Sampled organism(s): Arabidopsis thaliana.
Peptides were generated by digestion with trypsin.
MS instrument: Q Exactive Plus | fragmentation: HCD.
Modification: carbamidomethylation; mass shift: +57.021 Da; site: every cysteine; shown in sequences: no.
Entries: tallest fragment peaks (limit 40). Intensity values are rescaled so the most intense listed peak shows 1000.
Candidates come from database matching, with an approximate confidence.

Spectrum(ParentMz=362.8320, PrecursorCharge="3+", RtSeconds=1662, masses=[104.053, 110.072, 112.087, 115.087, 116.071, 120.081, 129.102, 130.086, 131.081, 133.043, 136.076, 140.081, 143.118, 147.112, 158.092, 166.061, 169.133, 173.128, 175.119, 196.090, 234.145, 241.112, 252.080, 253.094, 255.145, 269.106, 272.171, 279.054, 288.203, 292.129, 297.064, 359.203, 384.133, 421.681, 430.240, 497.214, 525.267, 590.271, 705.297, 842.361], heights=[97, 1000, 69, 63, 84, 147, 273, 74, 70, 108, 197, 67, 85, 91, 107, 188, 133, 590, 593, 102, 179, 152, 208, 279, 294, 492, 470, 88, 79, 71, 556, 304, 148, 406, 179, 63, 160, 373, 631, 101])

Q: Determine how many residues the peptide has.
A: Length: 9 residues.

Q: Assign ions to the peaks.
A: 175.119 y1 +R, 272.171 y2 +P, 359.203 y3 +S, 430.240 y4 +A, 590.271 y5 +C, 705.297 y6 +D, 842.361 y7 +H, 421.681 y7++, 497.214 b4, 158.092 y1-NH3, 255.145 y2-NH3, 241.112 int(MH-CO), 253.094 int(HD), 269.106 int(MH), 384.133 int(MHD), 104.053 imm(M), 110.072 imm(H), 112.087 imm(R-NH3), 133.043 imm(C(cam))

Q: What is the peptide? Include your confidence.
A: LMHDCASPR
Confidence in the match: 0.99
Other candidates: none

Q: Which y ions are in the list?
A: y1, y2, y3, y4, y5, y6 and y7.

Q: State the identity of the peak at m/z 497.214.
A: Identity of m/z 497.214: b4 - the first 4 residues (LMHD), charge 1+.

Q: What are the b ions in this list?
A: b4.